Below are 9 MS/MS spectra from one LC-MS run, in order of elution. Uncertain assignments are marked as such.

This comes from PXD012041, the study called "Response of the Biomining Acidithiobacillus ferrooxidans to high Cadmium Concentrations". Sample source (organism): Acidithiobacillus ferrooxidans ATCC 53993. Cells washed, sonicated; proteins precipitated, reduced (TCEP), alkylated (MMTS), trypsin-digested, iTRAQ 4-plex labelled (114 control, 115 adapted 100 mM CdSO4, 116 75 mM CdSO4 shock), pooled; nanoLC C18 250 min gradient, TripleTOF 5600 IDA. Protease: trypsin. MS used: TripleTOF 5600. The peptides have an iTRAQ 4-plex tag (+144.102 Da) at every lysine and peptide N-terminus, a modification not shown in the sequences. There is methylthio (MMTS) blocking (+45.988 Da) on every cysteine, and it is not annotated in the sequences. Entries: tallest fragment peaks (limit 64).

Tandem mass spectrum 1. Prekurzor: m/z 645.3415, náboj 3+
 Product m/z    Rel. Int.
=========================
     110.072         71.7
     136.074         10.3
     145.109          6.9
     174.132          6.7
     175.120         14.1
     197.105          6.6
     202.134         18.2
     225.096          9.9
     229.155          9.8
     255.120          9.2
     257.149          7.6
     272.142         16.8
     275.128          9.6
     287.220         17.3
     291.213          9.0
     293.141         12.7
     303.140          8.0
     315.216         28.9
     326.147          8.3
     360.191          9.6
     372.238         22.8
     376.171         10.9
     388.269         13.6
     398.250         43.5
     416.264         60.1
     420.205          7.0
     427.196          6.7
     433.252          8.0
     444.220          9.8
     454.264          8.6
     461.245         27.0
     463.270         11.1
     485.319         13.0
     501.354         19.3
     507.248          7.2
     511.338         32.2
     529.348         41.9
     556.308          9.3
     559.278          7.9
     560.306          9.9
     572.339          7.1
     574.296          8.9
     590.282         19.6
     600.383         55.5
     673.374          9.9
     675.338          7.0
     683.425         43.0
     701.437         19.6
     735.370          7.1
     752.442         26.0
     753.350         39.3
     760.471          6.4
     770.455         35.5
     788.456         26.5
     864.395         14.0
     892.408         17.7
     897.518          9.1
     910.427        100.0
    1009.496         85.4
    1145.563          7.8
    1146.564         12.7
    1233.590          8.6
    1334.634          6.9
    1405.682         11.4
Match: GLKGGSDWARWQER (weak, 50%); alternatively anything else (weak, 50%)
Ion assignments: 175.12 y1, 202.13 b1, 287.22 a2, 315.22 b2, 507.25 y7-H2O²⁺, 1146.56 y8, 1233.59 y9

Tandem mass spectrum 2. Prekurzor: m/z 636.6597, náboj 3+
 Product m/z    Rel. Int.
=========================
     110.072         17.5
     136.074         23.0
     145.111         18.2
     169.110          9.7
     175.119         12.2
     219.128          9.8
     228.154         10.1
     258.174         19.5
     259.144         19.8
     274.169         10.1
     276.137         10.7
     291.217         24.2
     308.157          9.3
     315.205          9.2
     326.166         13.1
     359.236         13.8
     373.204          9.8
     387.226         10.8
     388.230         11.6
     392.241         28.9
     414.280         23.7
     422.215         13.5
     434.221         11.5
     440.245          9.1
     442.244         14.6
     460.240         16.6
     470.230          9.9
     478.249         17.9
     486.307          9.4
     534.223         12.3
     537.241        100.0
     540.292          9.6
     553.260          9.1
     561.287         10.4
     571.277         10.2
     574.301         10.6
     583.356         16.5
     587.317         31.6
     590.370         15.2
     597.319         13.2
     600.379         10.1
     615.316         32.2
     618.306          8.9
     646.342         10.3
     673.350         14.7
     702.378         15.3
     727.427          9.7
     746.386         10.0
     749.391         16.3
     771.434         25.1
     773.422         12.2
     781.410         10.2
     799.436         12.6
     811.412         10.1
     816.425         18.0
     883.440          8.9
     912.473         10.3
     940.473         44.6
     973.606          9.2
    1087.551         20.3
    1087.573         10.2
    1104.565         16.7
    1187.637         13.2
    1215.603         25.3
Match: QETWQARFLVDASGR (weak, 45%); alternatively anything else (weak, 55%)
Ion assignments: 175.12 y1, 702.38 b10²⁺

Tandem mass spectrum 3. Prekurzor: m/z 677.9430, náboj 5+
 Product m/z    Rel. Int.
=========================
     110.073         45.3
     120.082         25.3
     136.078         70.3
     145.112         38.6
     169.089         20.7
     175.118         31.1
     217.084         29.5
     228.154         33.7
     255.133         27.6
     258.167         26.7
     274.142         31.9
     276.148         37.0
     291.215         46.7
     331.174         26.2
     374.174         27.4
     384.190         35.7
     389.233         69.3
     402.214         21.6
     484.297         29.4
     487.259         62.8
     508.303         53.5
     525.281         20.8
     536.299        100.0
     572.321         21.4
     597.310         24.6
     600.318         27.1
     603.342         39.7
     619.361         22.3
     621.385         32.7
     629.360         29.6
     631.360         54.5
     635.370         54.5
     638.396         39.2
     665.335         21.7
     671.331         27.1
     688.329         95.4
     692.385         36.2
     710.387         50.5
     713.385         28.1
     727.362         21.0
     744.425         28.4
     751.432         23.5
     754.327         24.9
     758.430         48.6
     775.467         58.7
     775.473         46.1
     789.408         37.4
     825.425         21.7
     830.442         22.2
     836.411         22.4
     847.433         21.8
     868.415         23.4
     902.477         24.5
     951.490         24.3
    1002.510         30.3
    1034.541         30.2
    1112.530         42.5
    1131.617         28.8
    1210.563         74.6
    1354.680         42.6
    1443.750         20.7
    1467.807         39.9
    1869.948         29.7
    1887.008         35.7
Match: MLFVGSGDTYGQVSEADLPVREDHPLRPR (strong, 90%)
Ion assignments: 110.07 immonium H, 120.08 immonium F, 136.08 immonium Y, 175.12 y1, 276.15 b1, 389.23 b2, 508.30 a3, 536.30 b3, 621.39 y5-NH3, 635.37 b4, 692.39 b5, 758.43 y6-NH3, 775.47 y6, 1002.51 y8-NH3, 1467.81 y12-NH3, 1869.95 y16-NH3

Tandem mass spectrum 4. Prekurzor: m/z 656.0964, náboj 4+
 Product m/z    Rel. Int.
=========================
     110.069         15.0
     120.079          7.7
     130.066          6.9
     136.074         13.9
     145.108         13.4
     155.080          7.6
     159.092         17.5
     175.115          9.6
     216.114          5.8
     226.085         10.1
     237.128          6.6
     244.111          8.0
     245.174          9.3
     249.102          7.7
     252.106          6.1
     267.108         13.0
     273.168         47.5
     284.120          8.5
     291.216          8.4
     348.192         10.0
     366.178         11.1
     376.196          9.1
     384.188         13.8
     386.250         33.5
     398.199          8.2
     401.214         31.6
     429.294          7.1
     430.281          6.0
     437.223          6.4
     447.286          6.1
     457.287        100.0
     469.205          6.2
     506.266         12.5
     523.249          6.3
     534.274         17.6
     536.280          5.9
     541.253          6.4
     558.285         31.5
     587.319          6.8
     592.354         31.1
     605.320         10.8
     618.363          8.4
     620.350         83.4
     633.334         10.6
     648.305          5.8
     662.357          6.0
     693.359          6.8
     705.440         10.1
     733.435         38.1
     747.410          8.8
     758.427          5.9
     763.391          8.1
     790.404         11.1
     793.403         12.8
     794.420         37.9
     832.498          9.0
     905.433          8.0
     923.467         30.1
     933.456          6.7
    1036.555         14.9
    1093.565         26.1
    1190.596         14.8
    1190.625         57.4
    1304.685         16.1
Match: unknown

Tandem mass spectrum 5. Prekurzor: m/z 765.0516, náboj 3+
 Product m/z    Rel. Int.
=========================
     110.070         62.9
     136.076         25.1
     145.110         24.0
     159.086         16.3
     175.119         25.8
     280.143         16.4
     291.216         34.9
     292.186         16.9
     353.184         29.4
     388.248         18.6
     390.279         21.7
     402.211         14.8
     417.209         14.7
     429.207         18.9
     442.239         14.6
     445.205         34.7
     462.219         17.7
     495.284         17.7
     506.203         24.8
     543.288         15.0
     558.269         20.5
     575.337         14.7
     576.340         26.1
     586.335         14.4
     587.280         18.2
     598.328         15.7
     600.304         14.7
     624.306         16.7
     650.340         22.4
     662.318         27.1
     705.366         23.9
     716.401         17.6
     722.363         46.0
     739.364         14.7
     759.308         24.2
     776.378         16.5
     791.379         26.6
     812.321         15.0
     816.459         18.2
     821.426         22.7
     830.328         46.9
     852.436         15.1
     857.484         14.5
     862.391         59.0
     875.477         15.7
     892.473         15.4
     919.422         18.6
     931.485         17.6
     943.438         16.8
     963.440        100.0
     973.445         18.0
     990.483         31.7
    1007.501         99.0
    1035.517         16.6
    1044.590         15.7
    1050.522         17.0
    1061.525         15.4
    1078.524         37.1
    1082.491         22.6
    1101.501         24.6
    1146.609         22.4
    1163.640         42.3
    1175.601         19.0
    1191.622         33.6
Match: TYGCGSAIASSSLVTEWVK (weak, 40%); alternatively anything else (weak, 60%)
Ion assignments: 136.08 immonium Y, 145.11 whole tag, 291.22 y1, 390.28 y2, 812.32 b7-H2O, 830.33 b7, 1101.50 b10

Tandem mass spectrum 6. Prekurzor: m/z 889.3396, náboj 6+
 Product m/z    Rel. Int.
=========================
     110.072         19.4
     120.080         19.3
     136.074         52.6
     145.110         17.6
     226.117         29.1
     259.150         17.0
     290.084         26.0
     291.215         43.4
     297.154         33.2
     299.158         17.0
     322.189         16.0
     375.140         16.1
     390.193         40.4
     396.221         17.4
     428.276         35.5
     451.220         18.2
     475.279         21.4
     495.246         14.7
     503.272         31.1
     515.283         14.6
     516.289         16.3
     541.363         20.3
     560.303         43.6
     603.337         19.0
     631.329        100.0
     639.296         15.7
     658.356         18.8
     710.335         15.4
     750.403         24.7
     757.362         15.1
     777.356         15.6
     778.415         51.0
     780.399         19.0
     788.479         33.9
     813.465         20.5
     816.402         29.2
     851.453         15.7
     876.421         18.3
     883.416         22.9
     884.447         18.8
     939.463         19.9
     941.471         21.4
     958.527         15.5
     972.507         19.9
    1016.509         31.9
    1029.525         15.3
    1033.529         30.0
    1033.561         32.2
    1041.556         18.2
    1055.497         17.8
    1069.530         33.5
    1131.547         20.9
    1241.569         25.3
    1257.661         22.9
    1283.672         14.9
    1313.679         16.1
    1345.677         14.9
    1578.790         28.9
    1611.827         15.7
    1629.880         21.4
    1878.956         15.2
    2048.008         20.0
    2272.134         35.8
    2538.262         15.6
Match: none found

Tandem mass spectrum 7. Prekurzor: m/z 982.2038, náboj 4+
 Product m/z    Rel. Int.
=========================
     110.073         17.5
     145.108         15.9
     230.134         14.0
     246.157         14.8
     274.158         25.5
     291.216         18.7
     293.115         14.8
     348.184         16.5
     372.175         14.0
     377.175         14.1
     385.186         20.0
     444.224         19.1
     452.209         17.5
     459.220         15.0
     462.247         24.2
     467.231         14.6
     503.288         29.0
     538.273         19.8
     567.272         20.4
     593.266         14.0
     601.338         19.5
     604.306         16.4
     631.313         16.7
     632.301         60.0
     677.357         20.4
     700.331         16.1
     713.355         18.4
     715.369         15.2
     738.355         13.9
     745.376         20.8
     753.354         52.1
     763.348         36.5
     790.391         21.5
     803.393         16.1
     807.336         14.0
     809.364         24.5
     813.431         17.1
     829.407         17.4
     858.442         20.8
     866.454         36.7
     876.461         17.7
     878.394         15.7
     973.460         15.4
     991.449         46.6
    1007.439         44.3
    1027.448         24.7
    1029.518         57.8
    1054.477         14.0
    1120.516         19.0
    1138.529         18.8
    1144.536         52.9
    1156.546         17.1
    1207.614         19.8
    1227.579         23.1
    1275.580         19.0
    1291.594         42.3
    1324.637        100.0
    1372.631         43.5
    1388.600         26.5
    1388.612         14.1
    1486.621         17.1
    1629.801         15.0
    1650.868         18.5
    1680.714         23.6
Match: no confident match

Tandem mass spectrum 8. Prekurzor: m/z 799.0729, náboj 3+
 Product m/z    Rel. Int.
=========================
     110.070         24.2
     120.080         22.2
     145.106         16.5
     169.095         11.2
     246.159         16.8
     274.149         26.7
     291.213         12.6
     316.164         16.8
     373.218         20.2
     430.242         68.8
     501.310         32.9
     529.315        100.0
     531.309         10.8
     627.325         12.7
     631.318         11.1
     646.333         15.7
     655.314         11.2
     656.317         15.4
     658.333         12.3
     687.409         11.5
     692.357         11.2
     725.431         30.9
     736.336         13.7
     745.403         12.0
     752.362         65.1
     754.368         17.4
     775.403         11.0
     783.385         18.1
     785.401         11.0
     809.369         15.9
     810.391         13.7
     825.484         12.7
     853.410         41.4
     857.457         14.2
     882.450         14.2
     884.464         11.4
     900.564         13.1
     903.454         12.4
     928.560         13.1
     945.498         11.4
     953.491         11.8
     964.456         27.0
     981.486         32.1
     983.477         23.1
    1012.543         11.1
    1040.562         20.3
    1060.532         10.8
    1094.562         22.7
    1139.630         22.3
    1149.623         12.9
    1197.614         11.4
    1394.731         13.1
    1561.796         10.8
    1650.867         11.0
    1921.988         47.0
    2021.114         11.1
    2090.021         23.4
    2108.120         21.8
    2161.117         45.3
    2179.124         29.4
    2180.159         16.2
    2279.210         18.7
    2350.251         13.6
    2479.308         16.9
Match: no confident match

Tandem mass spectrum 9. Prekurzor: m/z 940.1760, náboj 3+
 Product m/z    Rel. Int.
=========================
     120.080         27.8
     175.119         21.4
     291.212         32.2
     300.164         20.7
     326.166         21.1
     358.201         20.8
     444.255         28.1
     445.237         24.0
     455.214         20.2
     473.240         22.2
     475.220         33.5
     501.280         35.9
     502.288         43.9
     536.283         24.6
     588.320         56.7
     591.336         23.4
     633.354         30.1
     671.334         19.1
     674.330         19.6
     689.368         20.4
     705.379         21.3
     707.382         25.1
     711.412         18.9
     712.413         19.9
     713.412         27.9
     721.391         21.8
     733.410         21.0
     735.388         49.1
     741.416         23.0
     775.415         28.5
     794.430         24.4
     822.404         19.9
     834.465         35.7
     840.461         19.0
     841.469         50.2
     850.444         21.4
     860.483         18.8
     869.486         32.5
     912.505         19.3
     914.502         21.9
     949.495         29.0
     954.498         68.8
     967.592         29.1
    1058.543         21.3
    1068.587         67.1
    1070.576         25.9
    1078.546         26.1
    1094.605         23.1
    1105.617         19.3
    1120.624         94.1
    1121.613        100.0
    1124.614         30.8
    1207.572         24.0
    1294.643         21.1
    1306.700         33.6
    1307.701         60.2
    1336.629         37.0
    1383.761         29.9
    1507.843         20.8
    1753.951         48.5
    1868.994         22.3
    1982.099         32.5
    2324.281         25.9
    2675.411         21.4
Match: no confident match
Several fragments fit a peptide of similar m/z: QVEPLENLIETVWPGVFSPFITR/3 at m/z 939.19, with 175.12 y1, 501.28 b3, 711.41 b5, 840.46 b6, 954.50 b7, 1306.70 y11